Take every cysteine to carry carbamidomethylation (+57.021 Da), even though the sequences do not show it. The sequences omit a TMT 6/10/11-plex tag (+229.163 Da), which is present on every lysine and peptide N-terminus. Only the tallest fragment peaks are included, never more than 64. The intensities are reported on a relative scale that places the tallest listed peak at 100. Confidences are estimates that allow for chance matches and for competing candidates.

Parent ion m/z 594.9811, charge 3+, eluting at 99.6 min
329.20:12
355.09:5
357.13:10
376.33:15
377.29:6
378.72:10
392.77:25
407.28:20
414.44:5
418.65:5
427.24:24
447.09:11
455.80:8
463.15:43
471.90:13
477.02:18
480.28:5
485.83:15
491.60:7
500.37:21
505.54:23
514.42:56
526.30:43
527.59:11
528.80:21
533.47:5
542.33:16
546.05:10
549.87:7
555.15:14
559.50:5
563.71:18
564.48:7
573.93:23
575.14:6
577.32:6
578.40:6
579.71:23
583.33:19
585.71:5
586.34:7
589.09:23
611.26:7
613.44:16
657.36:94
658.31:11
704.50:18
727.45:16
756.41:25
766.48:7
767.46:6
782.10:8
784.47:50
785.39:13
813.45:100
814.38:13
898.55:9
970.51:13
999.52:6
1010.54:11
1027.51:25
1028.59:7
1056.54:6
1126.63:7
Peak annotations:
813.45,y7
657.36,y5
514.42,a3 or b8(2+)
784.47,b6
526.30,y4
1027.51,b8
756.41,y6
427.24,y3
505.54,b8-H2O(2+)
589.09,parent-H2O(3+)
528.80,y9(2+)
500.37,y8(2+)
407.28,y7(2+)
563.71,b9(2+)
477.02,b7-H2O(2+)
727.45,b5
542.33,b3
613.44,b4
485.83,b7(2+)
970.51,b7
814.38,y7 M+1
785.39,b6 M+1
329.20,y5(2+)
658.31,y5 M+1
378.72,y6(2+)
1126.63,b9
1028.59,b8 M+1
766.48,b6-H2O
999.52,y8
1056.54,y9
414.44,b2
585.71,y10(2+)
Ranking:
- LAQANGWGVMVS[Formyl]HR (85%)
Mods: formylation on S12
Precursor error: +0.9 ppm
Bond coverage: 10 of 13
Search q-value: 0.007
Protein: Alpha-enolase (ENO1, P06733)
Protein positions: 359-372
Neutral mass: 1781.921 Da

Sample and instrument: Sample: Homo sapiens. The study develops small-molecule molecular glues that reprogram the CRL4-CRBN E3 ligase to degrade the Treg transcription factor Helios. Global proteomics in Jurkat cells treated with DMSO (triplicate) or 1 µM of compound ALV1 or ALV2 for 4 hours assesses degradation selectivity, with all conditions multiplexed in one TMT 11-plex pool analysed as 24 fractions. The sample: run type: fraction series; strain: Jurkat; material: cells; health: T-cell acute lymphoblastic leukemia cell line; time: 4 hours; tmt channels: vehicle (DMSO) x3, ALV1 1 µM, ALV2 1 µM; fraction: 7. The digest was prepared with trypsin. Acquired on Orbitrap Fusion Lumos with CID. Expect fragment mass errors of up to 0.5 m/z.